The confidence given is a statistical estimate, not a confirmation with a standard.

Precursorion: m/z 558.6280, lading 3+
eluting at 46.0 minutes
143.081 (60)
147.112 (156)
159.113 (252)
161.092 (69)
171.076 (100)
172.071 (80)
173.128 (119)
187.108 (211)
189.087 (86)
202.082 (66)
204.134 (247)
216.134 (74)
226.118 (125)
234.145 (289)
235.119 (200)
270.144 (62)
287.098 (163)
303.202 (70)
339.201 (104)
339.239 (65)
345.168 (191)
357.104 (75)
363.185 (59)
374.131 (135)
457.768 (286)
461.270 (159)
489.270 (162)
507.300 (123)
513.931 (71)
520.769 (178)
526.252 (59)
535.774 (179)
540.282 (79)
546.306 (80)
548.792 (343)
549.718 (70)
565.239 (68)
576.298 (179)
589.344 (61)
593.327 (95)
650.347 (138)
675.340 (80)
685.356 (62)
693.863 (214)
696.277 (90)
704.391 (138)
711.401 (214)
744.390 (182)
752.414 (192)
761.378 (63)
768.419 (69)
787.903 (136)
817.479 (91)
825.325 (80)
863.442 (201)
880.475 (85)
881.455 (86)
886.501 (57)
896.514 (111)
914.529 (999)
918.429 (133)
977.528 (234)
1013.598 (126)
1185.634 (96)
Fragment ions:
y1: 147.112
y2: 204.134
y3: 303.202
y5: 461.270
y6: 576.298
y7: 704.391
y8: 817.479
y9: 914.529
y9²⁺: 457.768
y10: 1013.598
y10²⁺: 507.300
y12²⁺: 593.327
y13²⁺: 650.347
y14²⁺: 693.863
y15²⁺: 744.390
y16²⁺: 787.903
b2: 187.108
y9-H2O: 896.514
y14-NH3²⁺: 685.356
b3-H2O: 270.144
a2: 159.113
int ST-CO: 161.092
int ST-H2O: 171.076
int NG: 172.071
int ST: 189.087
int SN: 202.082
int NGD: 287.098
int PLK: 339.239
int SNGD: 374.131
Leading candidate: VSTSNGDVPLKDGTVGK (secure)
Mods: none
Chemical formula: C70H120N20O27
Mass error: -0.6 ppm
Intensity explained: 53%
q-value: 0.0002
Protein match: Senataxin (Setx, A0A8I5ZYQ6)
Location: 753-769
Species: Rattus norvegicus
Order not shown by the fragments: G6-D7, G13-T14
Further peaks fit a co-eluting peptide: HPQLLYESK (2+, m/z 557.80): y2 234.145, b2 235.119, y3 363.185, y4 526.252, b5 589.344, y6 752.414, y7 880.475, b7 881.455, y8 977.528

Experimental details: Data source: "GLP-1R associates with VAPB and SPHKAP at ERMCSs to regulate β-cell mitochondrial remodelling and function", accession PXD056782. The analysed material came from Rattus norvegicus. Recorded for this sample: material: beta cell line (insulinoma cells); extract: anti-FLAG co-immunoprecipitate, on-bead tryptic digest. The peptides come from proteins digested with trypsin. MS2 spectra: HCD, acquired on Q Exactive.